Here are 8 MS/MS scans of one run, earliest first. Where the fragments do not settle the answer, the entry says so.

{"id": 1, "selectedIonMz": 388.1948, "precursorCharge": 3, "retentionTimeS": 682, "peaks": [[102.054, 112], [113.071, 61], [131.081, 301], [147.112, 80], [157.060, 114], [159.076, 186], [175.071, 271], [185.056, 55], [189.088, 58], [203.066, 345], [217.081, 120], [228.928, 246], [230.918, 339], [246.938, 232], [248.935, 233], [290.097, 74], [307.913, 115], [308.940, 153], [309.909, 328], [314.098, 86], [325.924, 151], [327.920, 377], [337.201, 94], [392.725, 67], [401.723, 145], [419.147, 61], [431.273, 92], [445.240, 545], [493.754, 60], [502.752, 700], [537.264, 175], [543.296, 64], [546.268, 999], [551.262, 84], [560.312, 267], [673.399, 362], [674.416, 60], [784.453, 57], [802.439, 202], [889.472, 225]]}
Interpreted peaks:
* 546.268 = y9++
* 502.752 = y8++
* 445.240 = y7++
* 673.399 = y5
* 203.066 = int. SD
* 131.081 = a2
* 175.071 = int. SD-CO
* 560.312 = y4
* 889.472 = y7
* 802.439 = y6
* 159.076 = b2
* 537.264 = y9-H2O++
* 401.723 = y6++
* 217.081 = int. SE
* 102.054 = imm E
* 337.201 = y5++
* 431.273 = y3
* 147.112 = y1
* 290.097 = int. SDS
* 189.088 = int. SE-CO
* 185.056 = int. SD-H2O
Peptide matches:
1) ASDSELERQK (confidence 0.99)
Matched intensity: 65%

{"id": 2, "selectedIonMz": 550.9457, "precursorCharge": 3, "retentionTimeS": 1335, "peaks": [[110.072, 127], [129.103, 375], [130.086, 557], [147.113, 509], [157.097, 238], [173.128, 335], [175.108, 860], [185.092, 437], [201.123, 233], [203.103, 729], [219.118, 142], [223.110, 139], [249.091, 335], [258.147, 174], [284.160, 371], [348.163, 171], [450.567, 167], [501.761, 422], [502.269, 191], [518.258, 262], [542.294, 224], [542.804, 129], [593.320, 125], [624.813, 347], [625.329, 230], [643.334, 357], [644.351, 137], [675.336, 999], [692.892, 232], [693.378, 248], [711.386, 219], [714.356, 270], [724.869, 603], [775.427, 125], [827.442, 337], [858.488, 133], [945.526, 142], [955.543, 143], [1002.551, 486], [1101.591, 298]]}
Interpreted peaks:
* 675.336 = y12++
* 175.108 = a2
* 203.103 = b2
* 724.869 = y13++
* 130.086 = y1-NH3
* 147.113 = y1
* 185.092 = b2-H2O
* 501.761 = y9++
* 129.103 = y1-H2O
* 284.160 = b3-H2O
* 643.334 = y12-CH4SO++
* 624.813 = y11++
* 173.128 = int. TV-CO
* 249.091 = int. TM[+15.9949]
* 693.378 = y6-H2O
* 157.097 = int. VG
* 201.123 = int. TV
* 542.294 = y10-H2O++
* 711.386 = y6
* 110.072 = imm H
Peptide matches:
1) TTVTM[+15.9949]VGSFSPRHSK (confidence 0.99)
Matched intensity: 68%

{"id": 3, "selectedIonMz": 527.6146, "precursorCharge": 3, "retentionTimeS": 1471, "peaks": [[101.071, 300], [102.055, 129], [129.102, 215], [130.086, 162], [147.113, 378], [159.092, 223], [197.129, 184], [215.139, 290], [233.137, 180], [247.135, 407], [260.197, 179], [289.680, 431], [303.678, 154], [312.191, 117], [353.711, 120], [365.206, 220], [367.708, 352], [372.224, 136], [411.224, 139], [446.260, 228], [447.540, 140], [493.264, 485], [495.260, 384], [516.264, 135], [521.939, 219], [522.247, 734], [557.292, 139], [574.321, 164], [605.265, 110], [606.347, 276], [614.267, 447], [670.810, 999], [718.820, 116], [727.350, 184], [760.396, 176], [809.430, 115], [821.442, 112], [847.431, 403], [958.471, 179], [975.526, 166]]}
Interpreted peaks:
* 493.264 = b4
* 247.135 = b4++
* 847.431 = y7
* 495.260 = b8-H2O++
* 147.113 = y1
* 367.708 = b6++
* 101.071 = imm Q
* 606.347 = b5
* 446.260 = y4
* 159.092 = imm W
* 365.206 = b3
* 521.939 = prec-NH3+++
* 129.102 = y1-H2O
* 958.471 = y8-NH3
* 260.197 = y2
* 760.396 = y6
* 574.321 = y5
* 130.086 = y1-NH3
* 303.678 = b5++
* 411.224 = b7++
* 557.292 = y5-NH3
* 102.055 = imm E
* 821.442 = b7
Peptide matches:
1) ARHQIQSWQGELK (confidence 0.99)
Matched intensity: 55%

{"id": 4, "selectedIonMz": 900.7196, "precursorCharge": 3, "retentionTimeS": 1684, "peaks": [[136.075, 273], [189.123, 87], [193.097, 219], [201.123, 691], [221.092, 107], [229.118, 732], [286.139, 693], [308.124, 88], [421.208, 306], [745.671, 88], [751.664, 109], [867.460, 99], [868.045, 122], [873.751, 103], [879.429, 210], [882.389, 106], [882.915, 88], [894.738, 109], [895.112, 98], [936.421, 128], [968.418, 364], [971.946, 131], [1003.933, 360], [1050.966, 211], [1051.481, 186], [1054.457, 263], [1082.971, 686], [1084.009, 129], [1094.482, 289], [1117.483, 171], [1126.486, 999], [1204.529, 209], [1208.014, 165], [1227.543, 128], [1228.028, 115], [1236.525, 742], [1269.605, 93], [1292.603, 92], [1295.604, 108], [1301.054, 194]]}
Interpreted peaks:
* 1126.486 = y21++
* 1236.525 = y23++
* 229.118 = b2
* 286.139 = b3
* 201.123 = a2
* 1082.971 = y20++
* 968.418 = y17++
* 1003.933 = y18++
* 1094.482 = y21-CH4SO++
* 136.075 = imm Y
* 1054.457 = y19++
* 193.097 = int. GY-CO
* 1050.966 = y20-CH4SO++
* 1204.529 = y23-CH4SO++
* 1301.054 = y24++
* 1117.483 = y21-H2O++
* 1208.014 = y22++
* 936.421 = y17-CH4SO++
* 1295.604 = y11
* 221.092 = int. GY
* 882.389 = y15++
* 308.124 = int. GYS
Peptide matches:
1) VEGYSGTAGDSM[+15.9949]AYHNGRSFSTFDK (confidence 0.90)
Matched intensity: 77%

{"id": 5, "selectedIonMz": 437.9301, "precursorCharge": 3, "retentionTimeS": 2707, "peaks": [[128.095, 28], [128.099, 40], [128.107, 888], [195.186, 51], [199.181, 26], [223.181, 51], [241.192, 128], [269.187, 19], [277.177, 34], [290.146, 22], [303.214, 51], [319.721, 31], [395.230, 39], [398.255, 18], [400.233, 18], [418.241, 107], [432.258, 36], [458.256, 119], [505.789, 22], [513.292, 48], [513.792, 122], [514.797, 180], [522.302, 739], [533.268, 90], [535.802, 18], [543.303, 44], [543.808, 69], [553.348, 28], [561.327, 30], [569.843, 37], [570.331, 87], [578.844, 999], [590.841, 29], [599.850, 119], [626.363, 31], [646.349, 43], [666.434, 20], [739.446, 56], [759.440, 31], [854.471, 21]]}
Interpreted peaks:
* 578.844 = y9++
* 128.107 = a1
* 522.302 = y8++
* 241.192 = a2
* 513.792 = y8-NH3++
* 418.241 = y3
* 533.268 = y4
* 570.331 = y9-NH3++
* 303.214 = y2
* 513.292 = y8-H2O++
* 646.349 = y5
* 569.843 = y9-H2O++
* 432.258 = prec-NH3+++
* 277.177 = b4++
* 759.440 = y6
* 553.348 = b4
* 666.434 = b5
* 269.187 = b2
* 400.233 = y3-H2O
Peptide matches:
1) [+42.0106]-LLQRLLDDRK (confidence 0.99)
Matched intensity: 77%

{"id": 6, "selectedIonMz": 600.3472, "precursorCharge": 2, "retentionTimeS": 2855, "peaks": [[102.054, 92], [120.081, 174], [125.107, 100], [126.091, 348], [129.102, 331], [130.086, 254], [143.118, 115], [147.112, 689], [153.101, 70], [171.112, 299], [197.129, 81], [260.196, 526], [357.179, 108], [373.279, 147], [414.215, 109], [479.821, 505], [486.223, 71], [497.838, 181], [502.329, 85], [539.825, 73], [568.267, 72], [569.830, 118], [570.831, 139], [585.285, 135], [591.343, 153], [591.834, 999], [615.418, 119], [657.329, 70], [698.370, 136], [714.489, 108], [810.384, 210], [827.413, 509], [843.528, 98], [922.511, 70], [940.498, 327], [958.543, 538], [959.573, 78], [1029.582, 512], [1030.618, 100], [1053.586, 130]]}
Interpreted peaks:
* 591.834 = prec-NH3++
* 147.112 = y1
* 958.543 = y8
* 260.196 = y2
* 1029.582 = y9
* 827.413 = b7
* 129.102 = y1-H2O
* 940.498 = b8
* 171.112 = b1
* 130.086 = y1-NH3
* 810.384 = b7-NH3
* 591.343 = prec-H2O++
* 373.279 = y3
* 698.370 = b6
* 585.285 = b5
* 1053.586 = b9
* 615.418 = y5
* 143.118 = a1
* 414.215 = b7++
* 714.489 = y6
* 357.179 = b3
* 843.528 = y7
* 102.054 = imm E
* 502.329 = y4
* 568.267 = b5-NH3
* 486.223 = b4
Peptide matches:
1) [+42.0106]-KADEVLEILK (confidence 0.99)
Matched intensity: 77%

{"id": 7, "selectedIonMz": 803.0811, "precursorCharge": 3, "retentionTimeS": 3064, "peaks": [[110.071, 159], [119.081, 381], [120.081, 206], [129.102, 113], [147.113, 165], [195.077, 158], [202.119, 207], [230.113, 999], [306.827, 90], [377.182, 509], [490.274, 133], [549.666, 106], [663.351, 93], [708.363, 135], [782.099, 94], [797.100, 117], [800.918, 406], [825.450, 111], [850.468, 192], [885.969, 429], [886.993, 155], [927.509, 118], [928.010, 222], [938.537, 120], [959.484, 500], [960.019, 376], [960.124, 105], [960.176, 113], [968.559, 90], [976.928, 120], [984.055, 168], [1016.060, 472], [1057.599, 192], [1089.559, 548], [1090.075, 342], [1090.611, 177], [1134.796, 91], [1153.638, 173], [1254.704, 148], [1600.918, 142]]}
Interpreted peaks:
* 230.113 = b2
* 1089.559 = y18++
* 377.182 = b3
* 959.484 = y16++
* 885.969 = y15++
* 800.918 = y13++
* 202.119 = a2
* 120.081 = imm F
* 147.113 = y1
* 110.071 = imm H
* 129.102 = y1-H2O
* 663.351 = y11++
Peptide matches:
1) TQFLM[+15.9949]AVFQATSQIQQHERK (confidence 0.90)
Matched intensity: 47%

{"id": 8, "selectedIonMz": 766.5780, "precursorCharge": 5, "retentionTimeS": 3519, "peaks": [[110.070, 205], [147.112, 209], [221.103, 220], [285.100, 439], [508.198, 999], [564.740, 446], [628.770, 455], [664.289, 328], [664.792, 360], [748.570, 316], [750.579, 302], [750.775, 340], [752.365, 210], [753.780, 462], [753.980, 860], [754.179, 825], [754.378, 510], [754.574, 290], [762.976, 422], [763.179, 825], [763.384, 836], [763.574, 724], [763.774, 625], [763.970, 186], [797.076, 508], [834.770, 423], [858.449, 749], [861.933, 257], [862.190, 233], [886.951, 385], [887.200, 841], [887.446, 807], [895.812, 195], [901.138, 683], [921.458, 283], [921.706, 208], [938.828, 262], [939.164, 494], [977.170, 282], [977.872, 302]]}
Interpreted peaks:
* 508.198 = b8++
* 753.980 = prec-CH4SO^5 iso1
* 763.384 = prec-NH3^5 iso1
* 754.179 = prec-CH4SO^5 iso2
* 763.179 = prec-NH3^5
* 858.449 = y24+++
* 901.138 = y25+++
* 754.378 = prec-CH4SO^5 iso3
* 797.076 = y22+++
* 939.164 = y26+++ iso1
* 753.780 = prec-CH4SO^5
* 628.770 = b10++
* 564.740 = b9++
* 285.100 = b2
* 834.770 = y23+++
* 762.976 = prec-H2O^5
* 664.792 = b11++ iso1
* 664.289 = b11++
* 977.170 = y27+++
* 938.828 = y26+++
* 221.103 = b2-CH4SO
* 147.112 = y1
* 110.070 = imm H
Peptide matches:
1) M[+15.9949]HTTFEHDIQALGTQVRQLQEDAARLQAAYAGDK (confidence 0.60)

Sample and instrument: The sample is from Homo sapiens. The peptides come from proteins digested with trypsin. Which fragmentation method? HCD.